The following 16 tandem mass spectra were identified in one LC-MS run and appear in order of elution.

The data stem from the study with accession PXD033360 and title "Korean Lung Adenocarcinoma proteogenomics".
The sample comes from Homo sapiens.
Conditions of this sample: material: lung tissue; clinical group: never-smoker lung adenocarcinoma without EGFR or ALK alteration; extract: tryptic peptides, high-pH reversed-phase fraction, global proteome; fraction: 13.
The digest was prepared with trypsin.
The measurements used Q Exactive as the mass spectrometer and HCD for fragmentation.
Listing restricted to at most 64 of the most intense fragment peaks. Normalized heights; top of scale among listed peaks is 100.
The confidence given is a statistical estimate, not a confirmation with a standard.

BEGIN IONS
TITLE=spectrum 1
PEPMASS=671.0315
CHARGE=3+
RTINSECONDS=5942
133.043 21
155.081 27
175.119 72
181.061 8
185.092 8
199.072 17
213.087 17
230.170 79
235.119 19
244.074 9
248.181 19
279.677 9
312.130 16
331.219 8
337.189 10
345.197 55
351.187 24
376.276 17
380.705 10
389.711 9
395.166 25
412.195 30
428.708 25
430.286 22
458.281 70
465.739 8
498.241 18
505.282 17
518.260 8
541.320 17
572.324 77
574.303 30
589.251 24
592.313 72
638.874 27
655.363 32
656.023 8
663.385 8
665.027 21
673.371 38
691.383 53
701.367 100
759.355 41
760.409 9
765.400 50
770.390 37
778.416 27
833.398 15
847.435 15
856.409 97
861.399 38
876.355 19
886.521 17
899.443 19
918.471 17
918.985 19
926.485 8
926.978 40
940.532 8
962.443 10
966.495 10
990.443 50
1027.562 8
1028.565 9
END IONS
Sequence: [+229.1629]-TSSSVSSTSATINGGLRR at M+1
Match confidence: near certain, 99%
Calculated monoisotopic mass: 2009.0704 Da
Peak assignments: 175.119 (y1); 230.170 (cleaved tag); 279.677 (y5(2+)); 331.219 (b1); 505.282 (b3); 541.320 (y5-NH3); 574.303 (b4-H2O); 592.313 (b4); 655.363 (y6-NH3); 663.385 (a5); 665.027 (precursor-NH3(3+)); 673.371 (b5-H2O); 691.383 (b5); 760.409 (b6-H2O); 778.416 (b6); 847.435 (b7-H2O); 886.521 (y8); 940.532 (y9-NH3); 966.495 (b8); 1027.562 (y10-NH3); 1028.565 (y10-NH3 isotope)

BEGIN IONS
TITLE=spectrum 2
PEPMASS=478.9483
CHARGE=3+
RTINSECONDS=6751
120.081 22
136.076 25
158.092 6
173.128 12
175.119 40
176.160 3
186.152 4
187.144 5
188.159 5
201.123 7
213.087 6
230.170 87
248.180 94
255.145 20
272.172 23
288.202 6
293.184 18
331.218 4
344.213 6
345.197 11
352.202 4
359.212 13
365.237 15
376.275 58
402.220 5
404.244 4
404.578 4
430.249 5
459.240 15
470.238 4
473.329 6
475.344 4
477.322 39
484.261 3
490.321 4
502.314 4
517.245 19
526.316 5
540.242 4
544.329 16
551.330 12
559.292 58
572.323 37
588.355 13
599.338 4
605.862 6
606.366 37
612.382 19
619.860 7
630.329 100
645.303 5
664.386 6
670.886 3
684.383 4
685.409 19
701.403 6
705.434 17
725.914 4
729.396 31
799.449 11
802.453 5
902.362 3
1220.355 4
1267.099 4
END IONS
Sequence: [+229.1629]-EAEAVVETK[+229.1629] at M+1
Match confidence: near certain, 99%
Calculated monoisotopic mass: 1432.8179 Da
Peak assignments: 230.170 (cleaved tag); 331.218 (a1); 344.213 (y4-H2O(2+)); 359.212 (b1); 376.275 (y1); 430.249 (b2); 477.322 (y2); 559.292 (b3); 588.355 (y3-H2O); 606.366 (y3); 630.329 (b4); 701.403 (a5); 705.434 (y4); 729.396 (b5)

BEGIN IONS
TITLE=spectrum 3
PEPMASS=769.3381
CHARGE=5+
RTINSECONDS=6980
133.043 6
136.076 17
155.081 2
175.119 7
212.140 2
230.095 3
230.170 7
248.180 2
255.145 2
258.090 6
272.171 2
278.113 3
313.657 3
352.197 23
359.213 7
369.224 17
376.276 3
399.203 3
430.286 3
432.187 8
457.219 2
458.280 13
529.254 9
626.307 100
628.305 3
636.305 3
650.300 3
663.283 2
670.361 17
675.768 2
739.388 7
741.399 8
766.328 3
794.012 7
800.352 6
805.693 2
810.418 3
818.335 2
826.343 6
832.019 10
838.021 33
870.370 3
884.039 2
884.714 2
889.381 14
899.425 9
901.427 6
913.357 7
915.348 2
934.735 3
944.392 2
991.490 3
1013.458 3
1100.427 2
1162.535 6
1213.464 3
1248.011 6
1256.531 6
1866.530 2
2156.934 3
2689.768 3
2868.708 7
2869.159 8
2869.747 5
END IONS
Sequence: [+229.1629]-EVPDAC[+57.0215]FNHNGEHRC[+57.0215]ENTDPGYNC[+57.0215]LPC[+57.0215]PPR at M+1
Match confidence: near certain, 98%
Calculated monoisotopic mass: 3840.6453 Da
Peak assignments: 133.043 (immonium C(cam)); 136.076 (immonium Y); 155.081 (int(PG)); 175.119 (y1); 230.095 (int(PC[+57.0215]-CO)); 230.170 (cleaved tag); 255.145 (y2-NH3); 258.090 (int(PC[+57.0215])); 272.171 (y2); 278.113 (int(YN)); 313.657 (y5(2+)); 352.197 (y3-NH3); 359.213 (b1); 369.224 (y3); 430.286 (a2); 432.187 (int(PGYN)); 458.280 (b2); 529.254 (y4); 626.307 (y5); 650.300 (b9(2+)); 670.361 (b4); 739.388 (y6); 741.399 (b5); 800.352 (b12(2+)); 838.021 (b19(3+)); 870.370 (b20(3+)); 889.381 (b21(3+)); 899.425 (y7); 901.427 (b6); 1013.458 (y8); 1162.535 (b8); 1248.011 (b19-NH3(2+)); 1256.531 (b19(2+))

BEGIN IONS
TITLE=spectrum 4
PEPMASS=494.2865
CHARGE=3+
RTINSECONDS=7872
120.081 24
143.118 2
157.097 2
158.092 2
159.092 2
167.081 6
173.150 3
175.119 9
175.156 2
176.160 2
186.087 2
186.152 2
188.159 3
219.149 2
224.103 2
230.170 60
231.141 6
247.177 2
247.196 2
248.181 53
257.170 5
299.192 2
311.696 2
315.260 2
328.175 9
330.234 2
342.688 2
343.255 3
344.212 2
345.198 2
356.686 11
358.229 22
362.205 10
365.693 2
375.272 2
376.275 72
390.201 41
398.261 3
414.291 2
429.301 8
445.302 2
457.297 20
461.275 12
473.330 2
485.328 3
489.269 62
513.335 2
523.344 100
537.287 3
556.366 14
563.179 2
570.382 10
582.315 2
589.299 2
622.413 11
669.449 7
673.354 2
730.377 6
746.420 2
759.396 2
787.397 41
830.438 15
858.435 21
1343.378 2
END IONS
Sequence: [+229.1629]-C[+57.0215]VPSGGAVFK[+229.1629] at M+1
Match confidence: near certain, 99%
Calculated monoisotopic mass: 1478.8321 Da
Peak assignments: 120.081 (immonium F); 186.087 (int(GGA)); 230.170 (cleaved tag); 362.205 (a1); 376.275 (y1); 390.201 (b1); 461.275 (a2); 489.269 (b2); 523.344 (y2); 622.413 (y3); 673.354 (b4); 730.377 (b5); 787.397 (b6); 830.438 (a7); 858.435 (b7)

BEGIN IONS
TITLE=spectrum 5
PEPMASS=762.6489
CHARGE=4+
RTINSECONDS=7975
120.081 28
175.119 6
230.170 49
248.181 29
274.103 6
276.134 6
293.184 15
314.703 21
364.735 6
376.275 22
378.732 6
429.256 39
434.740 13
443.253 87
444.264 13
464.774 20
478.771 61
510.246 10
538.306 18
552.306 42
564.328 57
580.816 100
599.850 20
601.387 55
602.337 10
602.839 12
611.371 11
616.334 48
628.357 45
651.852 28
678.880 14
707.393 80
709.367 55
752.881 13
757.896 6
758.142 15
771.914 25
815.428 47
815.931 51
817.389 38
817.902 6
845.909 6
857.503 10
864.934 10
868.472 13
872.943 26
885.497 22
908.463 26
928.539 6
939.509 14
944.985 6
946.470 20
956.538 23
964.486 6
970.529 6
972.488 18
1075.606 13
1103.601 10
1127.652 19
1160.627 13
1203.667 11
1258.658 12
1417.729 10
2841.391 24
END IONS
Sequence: [+229.1629]-RLEQEAFGAADSEGTGAPSWRPQK[+229.1629] at M+1
Match confidence: near certain, 99%
Calculated monoisotopic mass: 3045.5674 Da
Peak assignments: 120.081 (immonium F); 230.170 (cleaved tag); 274.103 (int(ADS)); 276.134 (int(AFG)); 314.703 (b3(2+)); 376.275 (y1); 378.732 (b4(2+)); 434.740 (b5-NH3(2+)); 443.253 (b5(2+)); 478.771 (b6(2+)); 552.306 (b7(2+)); 564.328 (y7(2+)); 580.816 (b8(2+)); 599.850 (y8(2+)); 601.387 (y3); 611.371 (b3-NH3); 616.334 (b9(2+)); 628.357 (y9(2+)); 651.852 (b10(2+)); 678.880 (y10(2+)); 707.393 (y11(2+)); 709.367 (b11(2+)); 752.881 (b12(2+)); 757.896 (precursor-H2O(4+)); 758.142 (precursor-NH3(4+)); 771.914 (y12(2+)); 815.428 (y13(2+)); 815.931 (y13(2+) isotope); 845.909 (b14(2+)); 857.503 (a5); 868.472 (b5-NH3); 872.943 (y14(2+)); 885.497 (b5); 908.463 (y15(2+)); 928.539 (a6); 939.509 (b6-NH3); 956.538 (b6); 972.488 (y17(2+)); 1075.606 (a7); 1103.601 (b7); 1127.652 (y7); 1160.627 (b8); 1417.729 (b11)

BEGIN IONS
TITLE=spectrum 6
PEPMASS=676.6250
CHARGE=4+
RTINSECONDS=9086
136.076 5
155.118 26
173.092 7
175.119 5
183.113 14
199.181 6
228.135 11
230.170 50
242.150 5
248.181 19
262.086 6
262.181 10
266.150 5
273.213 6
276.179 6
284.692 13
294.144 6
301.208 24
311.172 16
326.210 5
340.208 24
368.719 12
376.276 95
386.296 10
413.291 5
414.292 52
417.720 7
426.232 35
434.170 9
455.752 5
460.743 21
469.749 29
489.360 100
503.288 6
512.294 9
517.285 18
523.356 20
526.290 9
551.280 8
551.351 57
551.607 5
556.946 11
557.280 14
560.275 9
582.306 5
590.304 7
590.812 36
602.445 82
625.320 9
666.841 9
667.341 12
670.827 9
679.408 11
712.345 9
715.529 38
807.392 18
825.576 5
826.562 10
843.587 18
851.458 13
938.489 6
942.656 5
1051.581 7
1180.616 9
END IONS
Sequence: [+229.1629]-ALHQGDSLEC[+57.0215]TAM[+15.9949]TVQILLK[+229.1629] at M+1
Match confidence: very likely, 90%
Calculated monoisotopic mass: 2701.4549 Da
Peak assignments: 173.092 (int(TA)); 228.135 (int(VQ)); 230.170 (cleaved tag); 242.150 (int(QI)); 262.086 (int(C[+57.0215]T)); 273.213 (a1); 276.179 (b3(2+)); 301.208 (b1); 340.208 (b4(2+)); 368.719 (b5(2+)); 376.276 (y1); 386.296 (a2); 414.292 (b2); 417.720 (b6-NH3(2+)); 426.232 (b6(2+)); 460.743 (b7-H2O(2+)); 469.749 (b7(2+)); 489.360 (y2); 517.285 (b8-H2O(2+)); 523.356 (a3); 526.290 (b8(2+)); 551.351 (b3); 590.812 (b9(2+)); 602.445 (y3); 670.827 (b10(2+)); 679.408 (b4); 712.345 (b11-H2O(2+)); 715.529 (y4); 826.562 (y5-NH3); 843.587 (y5); 851.458 (b6); 938.489 (b7); 942.656 (y6); 1051.581 (b8); 1180.616 (b9)

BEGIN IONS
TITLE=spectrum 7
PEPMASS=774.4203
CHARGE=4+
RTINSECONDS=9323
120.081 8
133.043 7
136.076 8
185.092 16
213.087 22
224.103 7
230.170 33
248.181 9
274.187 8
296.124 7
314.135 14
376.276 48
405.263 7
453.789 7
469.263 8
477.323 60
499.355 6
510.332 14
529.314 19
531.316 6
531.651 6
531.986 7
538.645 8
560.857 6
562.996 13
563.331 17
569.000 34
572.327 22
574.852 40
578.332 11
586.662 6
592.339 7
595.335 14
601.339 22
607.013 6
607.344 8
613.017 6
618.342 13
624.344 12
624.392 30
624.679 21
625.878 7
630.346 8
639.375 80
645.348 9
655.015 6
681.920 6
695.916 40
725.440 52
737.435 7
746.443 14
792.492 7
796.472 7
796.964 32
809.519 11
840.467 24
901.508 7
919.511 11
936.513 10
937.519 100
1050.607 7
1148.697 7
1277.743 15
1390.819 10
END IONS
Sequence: [+229.1629]-LRPAAAPLEELTM[+15.9949]GTSC[+57.0215]LPDTFTK[+229.1629] at M+1
Match confidence: very likely, 90%
Calculated monoisotopic mass: 3092.6292 Da
Peak assignments: 120.081 (immonium F); 133.043 (immonium C(cam)); 185.092 (int(PD-CO)); 213.087 (int(PD)); 230.170 (cleaved tag); 296.124 (int(PDT-H2O)); 314.135 (int(PDT)); 376.276 (y1); 405.263 (b6(2+)); 453.789 (b7(2+)); 469.263 (y6(2+)); 477.323 (y2); 499.355 (b2); 510.332 (b8(2+)); 574.852 (b9(2+)); 624.392 (y3); 639.375 (b10(2+)); 695.916 (b11(2+)); 725.440 (y4); 737.435 (b12-H2O(2+)); 746.443 (b12(2+)); 792.492 (b6-NH3); 809.519 (b6); 840.467 (y5); 919.511 (y6-H2O); 937.519 (y6); 1050.607 (y7); 1148.697 (b9); 1277.743 (b10); 1390.819 (b11)

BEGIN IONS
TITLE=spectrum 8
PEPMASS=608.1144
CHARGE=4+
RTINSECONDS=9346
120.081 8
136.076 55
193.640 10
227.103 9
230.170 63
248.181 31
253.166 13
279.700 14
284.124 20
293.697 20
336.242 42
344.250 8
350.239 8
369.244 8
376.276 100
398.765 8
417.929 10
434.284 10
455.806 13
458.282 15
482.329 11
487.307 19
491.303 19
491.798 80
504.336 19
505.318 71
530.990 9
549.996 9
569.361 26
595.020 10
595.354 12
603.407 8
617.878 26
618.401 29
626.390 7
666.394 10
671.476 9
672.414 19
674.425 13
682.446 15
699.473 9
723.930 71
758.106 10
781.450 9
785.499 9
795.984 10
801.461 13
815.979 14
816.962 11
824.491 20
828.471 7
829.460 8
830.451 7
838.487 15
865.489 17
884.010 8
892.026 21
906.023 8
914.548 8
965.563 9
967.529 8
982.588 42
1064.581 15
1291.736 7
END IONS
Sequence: [+229.1629]-RLSLPADIRLPEGYLEK[+229.1629] at M+1
Match confidence: near certain, 99%
Calculated monoisotopic mass: 2427.4255 Da
Peak assignments: 136.076 (immonium Y); 193.640 (b1(2+)); 227.103 (int(PE)); 230.170 (cleaved tag); 253.166 (y2(2+)); 284.124 (int(PAD)); 293.697 (b3(2+)); 350.239 (b4(2+)); 376.276 (y1); 398.765 (b5(2+)); 417.929 (b9(3+)); 434.284 (b6(2+)); 482.329 (b2-NH3); 487.307 (y2-H2O); 491.798 (b7(2+)); 505.318 (y2); 530.990 (b12(3+)); 549.996 (b13(3+)); 569.361 (b3-NH3); 617.878 (b9-NH3(2+)); 618.401 (y3); 626.390 (b9(2+)); 666.394 (int(PADIRL)); 671.476 (a4); 674.425 (b10-NH3(2+)); 682.446 (b4-NH3); 699.473 (b4); 723.930 (y10(2+)); 781.450 (y11(2+)); 795.984 (b12(2+)); 815.979 (b13-NH3(2+)); 816.962 (y12(2+)); 824.491 (b13(2+)); 838.487 (y5); 865.489 (y13(2+)); 906.023 (b14(2+)); 967.529 (y6); 982.588 (b7); 1064.581 (y7)

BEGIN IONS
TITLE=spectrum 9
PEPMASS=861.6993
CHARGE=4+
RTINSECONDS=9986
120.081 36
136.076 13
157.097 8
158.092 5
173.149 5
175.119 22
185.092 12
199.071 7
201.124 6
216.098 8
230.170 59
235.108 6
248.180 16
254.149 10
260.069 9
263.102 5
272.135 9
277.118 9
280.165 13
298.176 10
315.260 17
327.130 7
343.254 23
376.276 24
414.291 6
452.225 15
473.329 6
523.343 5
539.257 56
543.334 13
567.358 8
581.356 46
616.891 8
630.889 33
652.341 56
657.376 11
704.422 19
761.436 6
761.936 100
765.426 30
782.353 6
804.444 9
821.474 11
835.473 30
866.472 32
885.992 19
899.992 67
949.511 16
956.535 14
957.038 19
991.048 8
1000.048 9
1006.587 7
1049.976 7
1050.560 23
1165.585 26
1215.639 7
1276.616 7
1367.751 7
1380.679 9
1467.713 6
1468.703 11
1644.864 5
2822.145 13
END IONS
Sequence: [+229.1629]-IAENFK[+229.1629]VFDFELSSQDM[+15.9949]TTLLSYNR at M+1
Match confidence: near certain, 98%
Calculated monoisotopic mass: 3441.7532 Da
Peak assignments: 120.081 (immonium F); 136.076 (immonium Y); 158.092 (y1-NH3); 175.119 (y1); 201.124 (int(LS)); 216.098 (int(SQ)); 230.170 (cleaved tag); 235.108 (int(FD-CO)); 263.102 (int(FD)); 272.135 (y2-NH3); 277.118 (int(FE)); 315.260 (a1); 343.254 (b1); 414.291 (b2); 452.225 (y3); 539.257 (y4); 543.334 (b3); 581.356 (b6(2+)); 630.889 (b7(2+)); 652.341 (y5); 657.376 (b4); 704.422 (b8(2+)); 761.936 (b9(2+)); 765.426 (y6); 804.444 (b5); 835.473 (b10(2+)); 866.472 (y7); 899.992 (b11(2+)); 949.511 (y8-H2O); 956.535 (b12(2+)); 957.038 (b12(2+) isotope); 991.048 (b13-H2O(2+)); 1000.048 (b13(2+)); 1050.560 (y9-CH4SO); 1165.585 (y10-CH4SO); 1380.679 (y12-CH4SO); 1467.713 (y13-CH4SO)

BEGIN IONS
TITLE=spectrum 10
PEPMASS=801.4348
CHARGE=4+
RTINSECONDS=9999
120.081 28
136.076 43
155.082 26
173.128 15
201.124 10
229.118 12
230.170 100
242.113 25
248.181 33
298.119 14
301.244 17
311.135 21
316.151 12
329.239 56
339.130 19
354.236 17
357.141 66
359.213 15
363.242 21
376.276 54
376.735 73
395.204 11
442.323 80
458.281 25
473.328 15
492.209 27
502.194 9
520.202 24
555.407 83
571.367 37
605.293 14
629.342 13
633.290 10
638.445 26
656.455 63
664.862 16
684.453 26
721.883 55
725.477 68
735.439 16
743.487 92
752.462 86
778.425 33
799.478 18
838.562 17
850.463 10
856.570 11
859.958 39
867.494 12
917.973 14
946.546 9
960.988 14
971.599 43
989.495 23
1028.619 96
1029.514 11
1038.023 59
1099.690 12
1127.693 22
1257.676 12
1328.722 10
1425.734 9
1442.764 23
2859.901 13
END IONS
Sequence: [+229.1629]-VILTSIDGVPGSDYINANYIDGYRK[+229.1629] at M+1
Match confidence: near certain, 99%
Calculated monoisotopic mass: 3200.7123 Da
Peak assignments: 136.076 (immonium Y); 155.082 (int(PG)); 173.128 (int(SI-CO)); 201.124 (int(SI)); 229.118 (int(ID)); 230.170 (cleaved tag); 242.113 (int(PGS)); 301.244 (a1); 316.151 (int(SID)); 329.239 (b1); 357.141 (int(PGSD)); 376.276 (y1); 376.735 (y4(2+)); 442.323 (b2); 520.202 (int(PGSDY)); 555.407 (b3); 629.342 (y8(2+)); 633.290 (int(PGSDYI)); 638.445 (b4-H2O); 656.455 (b4); 664.862 (y9(2+)); 721.883 (y10(2+)); 725.477 (b5-H2O); 735.439 (y4-NH3); 743.487 (b5); 752.462 (y4); 778.425 (y11(2+)); 838.562 (b6-H2O); 850.463 (y5-NH3); 856.570 (b6); 859.958 (y12(2+)); 867.494 (y5); 960.988 (y14(2+)); 971.599 (b7); 989.495 (y15(2+)); 1028.619 (b8); 1029.514 (y16-NH3(2+)); 1038.023 (y16(2+)); 1099.690 (a9); 1127.693 (b9); 1257.676 (y8); 1328.722 (y9); 1425.734 (y10-NH3); 1442.764 (y10)

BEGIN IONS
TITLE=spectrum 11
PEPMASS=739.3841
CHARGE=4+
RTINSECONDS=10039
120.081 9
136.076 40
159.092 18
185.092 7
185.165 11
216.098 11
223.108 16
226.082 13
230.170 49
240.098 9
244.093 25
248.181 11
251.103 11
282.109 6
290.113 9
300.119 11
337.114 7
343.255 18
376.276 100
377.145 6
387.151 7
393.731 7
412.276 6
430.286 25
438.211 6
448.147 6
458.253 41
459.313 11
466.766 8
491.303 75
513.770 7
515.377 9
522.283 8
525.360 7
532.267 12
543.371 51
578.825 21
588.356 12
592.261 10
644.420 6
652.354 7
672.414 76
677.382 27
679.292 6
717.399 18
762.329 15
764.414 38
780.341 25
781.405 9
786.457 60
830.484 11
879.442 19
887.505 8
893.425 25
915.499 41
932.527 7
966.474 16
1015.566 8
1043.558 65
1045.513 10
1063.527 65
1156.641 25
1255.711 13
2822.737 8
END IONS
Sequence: [+229.1629]-ISIENEQLVIGSYSQPSDSWDK[+229.1629] at M+1
Match confidence: very likely, 95%
Calculated monoisotopic mass: 2952.5122 Da
Peak assignments: 136.076 (immonium Y); 159.092 (immonium W); 185.092 (int(PS)); 216.098 (int(SQ)); 223.108 (int(SY-CO)); 226.082 (int(EN-H2O)); 230.170 (cleaved tag); 244.093 (int(EN)); 251.103 (int(SY)); 282.109 (int(PSD-H2O)); 300.119 (int(PSD)); 343.255 (b1); 376.276 (y1); 387.151 (int(PSDS)); 412.276 (b2-H2O); 430.286 (b2); 491.303 (y2); 515.377 (a3); 525.360 (b3-H2O); 532.267 (y7(2+)); 543.371 (b3); 644.420 (a4); 672.414 (b4); 677.382 (y3); 764.414 (y4); 786.457 (b5); 879.442 (y5); 887.505 (a6); 915.499 (b6); 966.474 (y6); 1015.566 (a7); 1043.558 (b7); 1045.513 (y7-H2O); 1063.527 (y7); 1156.641 (b8); 1255.711 (b9)

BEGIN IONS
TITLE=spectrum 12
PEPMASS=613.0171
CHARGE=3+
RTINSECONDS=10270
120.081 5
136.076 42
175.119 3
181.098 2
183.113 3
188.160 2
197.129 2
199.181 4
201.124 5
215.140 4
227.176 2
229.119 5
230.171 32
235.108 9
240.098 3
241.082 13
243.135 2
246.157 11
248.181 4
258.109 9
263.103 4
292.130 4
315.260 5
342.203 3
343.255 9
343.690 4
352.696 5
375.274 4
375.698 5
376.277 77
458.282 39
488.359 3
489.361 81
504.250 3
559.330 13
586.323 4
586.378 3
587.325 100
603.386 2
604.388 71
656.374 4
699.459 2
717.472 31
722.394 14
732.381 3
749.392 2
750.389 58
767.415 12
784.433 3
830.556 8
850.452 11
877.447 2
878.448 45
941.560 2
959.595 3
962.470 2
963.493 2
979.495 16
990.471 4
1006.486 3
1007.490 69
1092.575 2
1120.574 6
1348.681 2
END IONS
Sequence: [+229.1629]-LDEYQELLDIK[+229.1629]
Match confidence: near certain, 99%
Calculated monoisotopic mass: 1836.0286 Da
Error: +0.5 ppm
Peak assignments: 136.076 (immonium Y); 199.181 (int(LL-CO)); 201.124 (int(LD-CO)); 215.140 (int(EL-CO)); 227.176 (int(LL)); 229.119 (int(LD)); 230.171 (cleaved tag); 240.098 (int(QE-H2O)); 243.135 (int(EL)); 258.109 (int(QE)); 292.130 (int(YQ)); 315.260 (a1); 342.203 (int(LLD)); 343.255 (b1); 376.277 (y1); 458.282 (b2); 489.361 (y2); 559.330 (a3); 586.378 (y3-H2O); 587.325 (b3); 604.388 (y3); 699.459 (y4-H2O); 717.472 (y4); 722.394 (a4); 732.381 (b4-H2O); 750.389 (b4); 830.556 (y5); 850.452 (a5); 878.448 (b5); 959.595 (y6); 979.495 (a6); 990.471 (b6-NH3); 1007.490 (b6); 1092.575 (a7); 1120.574 (b7); 1348.681 (b9)

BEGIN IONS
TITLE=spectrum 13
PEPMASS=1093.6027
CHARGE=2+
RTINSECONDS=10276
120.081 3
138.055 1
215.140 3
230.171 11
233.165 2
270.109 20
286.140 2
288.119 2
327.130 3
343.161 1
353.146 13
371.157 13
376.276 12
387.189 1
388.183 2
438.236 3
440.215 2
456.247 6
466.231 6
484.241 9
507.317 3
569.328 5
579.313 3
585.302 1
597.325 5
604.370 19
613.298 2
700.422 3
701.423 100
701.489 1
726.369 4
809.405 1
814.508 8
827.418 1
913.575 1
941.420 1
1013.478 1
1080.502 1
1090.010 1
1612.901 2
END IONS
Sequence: IFPGDTILETGEVIPPMK[+229.1629]
Match confidence: very likely, 90%
Calculated monoisotopic mass: 2185.1907 Da
Error: +0.1 ppm
Peak assignments: 120.081 (immonium F); 215.140 (int(TI)); 230.171 (cleaved tag); 233.165 (a2); 270.109 (int(PGD)); 286.140 (int(GEV)); 288.119 (int(ETG)); 371.157 (int(PGDT)); 376.276 (y1); 387.189 (int(GDTI)); 484.241 (int(PGDTI)); 507.317 (y2); 597.325 (int(PGDTIL)); 604.370 (y3); 613.298 (b6-H2O); 701.423 (y4); 814.508 (y5); 913.575 (y6)

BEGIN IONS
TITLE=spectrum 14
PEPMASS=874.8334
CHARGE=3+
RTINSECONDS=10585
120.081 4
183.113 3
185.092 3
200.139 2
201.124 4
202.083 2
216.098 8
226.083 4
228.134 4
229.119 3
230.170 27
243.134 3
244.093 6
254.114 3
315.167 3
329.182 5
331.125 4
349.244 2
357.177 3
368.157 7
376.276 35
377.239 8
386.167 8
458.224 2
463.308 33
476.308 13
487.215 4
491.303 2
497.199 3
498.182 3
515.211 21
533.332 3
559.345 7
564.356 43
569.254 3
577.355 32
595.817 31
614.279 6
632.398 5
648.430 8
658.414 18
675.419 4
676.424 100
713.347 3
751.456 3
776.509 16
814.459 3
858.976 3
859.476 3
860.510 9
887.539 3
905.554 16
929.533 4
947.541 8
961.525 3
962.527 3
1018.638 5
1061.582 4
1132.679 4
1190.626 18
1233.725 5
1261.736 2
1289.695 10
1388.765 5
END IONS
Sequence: [+229.1629]-FVTVPSSNEVVTNLEVLTSK[+229.1629] at M+1
Match confidence: near certain, 99%
Calculated monoisotopic mass: 2620.4729 Da
Peak assignments: 120.081 (immonium F); 183.113 (int(VT-H2O)); 185.092 (int(PS)); 200.139 (int(NL-CO)); 201.124 (int(VT)); 202.083 (int(SN)); 216.098 (int(TN)); 226.083 (int(NE-H2O)); 228.134 (int(NL)); 229.119 (int(EV)); 230.170 (cleaved tag); 243.134 (int(LE)); 244.093 (int(NE)); 315.167 (int(VTN)); 329.182 (int(TNL)); 331.125 (int(SNE)); 349.244 (a1); 357.177 (int(NLE)); 376.276 (y1); 377.239 (b1); 386.167 (int(PSSN)); 458.224 (int(TNLE)); 463.308 (y2); 476.308 (b2); 515.211 (int(PSSNE)); 559.345 (b3-H2O); 564.356 (y3); 577.355 (b3); 614.279 (int(PSSNEV)); 648.430 (a4); 658.414 (b4-H2O); 676.424 (b4); 776.509 (y5); 860.510 (b6); 887.539 (y6-H2O); 905.554 (y6); 929.533 (b7-H2O); 947.541 (b7); 1018.638 (y7); 1061.582 (b8); 1132.679 (y8); 1190.626 (b9); 1233.725 (y9); 1289.695 (b10); 1388.765 (b11)

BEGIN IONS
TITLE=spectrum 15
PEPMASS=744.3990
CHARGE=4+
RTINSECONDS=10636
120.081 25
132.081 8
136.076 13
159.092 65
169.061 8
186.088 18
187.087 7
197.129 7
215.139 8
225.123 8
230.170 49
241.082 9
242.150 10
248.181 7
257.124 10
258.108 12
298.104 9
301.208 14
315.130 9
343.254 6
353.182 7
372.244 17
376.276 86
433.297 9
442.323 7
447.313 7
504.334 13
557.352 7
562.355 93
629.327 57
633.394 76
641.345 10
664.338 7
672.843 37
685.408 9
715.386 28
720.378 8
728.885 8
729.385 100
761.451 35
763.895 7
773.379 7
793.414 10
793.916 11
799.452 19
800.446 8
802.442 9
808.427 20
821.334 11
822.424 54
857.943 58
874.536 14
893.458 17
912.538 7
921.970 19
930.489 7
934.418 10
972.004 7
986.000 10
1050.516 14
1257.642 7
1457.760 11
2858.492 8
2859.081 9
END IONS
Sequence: [+229.1629]-AAPGDRTMLDSLWAAGQELQAWK[+229.1629] at M+1
Match confidence: near certain, 99%
Calculated monoisotopic mass: 2972.5584 Da
Peak assignments: 159.092 (immonium W); 186.088 (int(GQ)); 230.170 (cleaved tag); 242.150 (int(LQ)); 257.124 (int(AGQ)); 258.108 (int(QE)); 301.208 (b1); 315.130 (int(GQE)); 372.244 (b2); 376.276 (y1); 562.355 (y2); 629.327 (b10(2+)); 633.394 (y3); 641.345 (b5); 672.843 (b11(2+)); 720.378 (b12-H2O(2+)); 729.385 (b12(2+)); 761.451 (y4); 822.424 (b13(2+)); 857.943 (b14(2+)); 874.536 (y5); 893.458 (b15(2+)); 921.970 (b16(2+)); 986.000 (b17(2+)); 1050.516 (b18(2+)); 1257.642 (b10); 1457.760 (b12)

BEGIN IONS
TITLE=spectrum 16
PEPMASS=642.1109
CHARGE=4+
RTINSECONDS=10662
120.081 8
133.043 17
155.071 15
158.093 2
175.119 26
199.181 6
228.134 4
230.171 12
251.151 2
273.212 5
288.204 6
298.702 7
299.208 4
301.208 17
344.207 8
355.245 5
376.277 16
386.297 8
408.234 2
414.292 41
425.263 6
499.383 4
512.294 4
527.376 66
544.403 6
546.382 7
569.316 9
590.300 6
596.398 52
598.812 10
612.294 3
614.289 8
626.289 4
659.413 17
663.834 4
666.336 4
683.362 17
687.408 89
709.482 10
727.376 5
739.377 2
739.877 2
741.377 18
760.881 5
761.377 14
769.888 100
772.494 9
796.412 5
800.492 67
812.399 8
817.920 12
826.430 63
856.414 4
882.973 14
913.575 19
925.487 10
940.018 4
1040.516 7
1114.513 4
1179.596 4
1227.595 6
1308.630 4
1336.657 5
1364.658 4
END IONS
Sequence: [+229.1629]-AILC[+57.0215]LLLGGVERDLENGSHIR at M+1
Match confidence: near certain, 99%
Calculated monoisotopic mass: 2563.4107 Da
Peak assignments: 133.043 (immonium C(cam)); 158.093 (y1-NH3); 175.119 (y1); 228.134 (int(LGG)); 230.171 (cleaved tag); 251.151 (int(HI)); 273.212 (a1); 288.204 (y2); 301.208 (b1); 386.297 (a2); 408.234 (y3-NH3); 414.292 (b2); 425.263 (y3); 499.383 (a3); 512.294 (y4); 527.376 (b3); 569.316 (y5); 590.300 (y10-NH3(2+)); 598.812 (y10(2+)); 659.413 (a4); 666.336 (y6-NH3); 683.362 (y6); 687.408 (b4); 741.377 (y13(2+)); 760.881 (y14-H2O(2+)); 761.377 (y14-NH3(2+)); 769.888 (y14(2+)); 772.494 (a5); 800.492 (b5); 812.399 (y7); 817.920 (y15-NH3(2+)); 826.430 (y15(2+)); 882.973 (y16(2+)); 913.575 (b6); 925.487 (y8); 1040.516 (y9); 1179.596 (y10-NH3); 1308.630 (y11-NH3)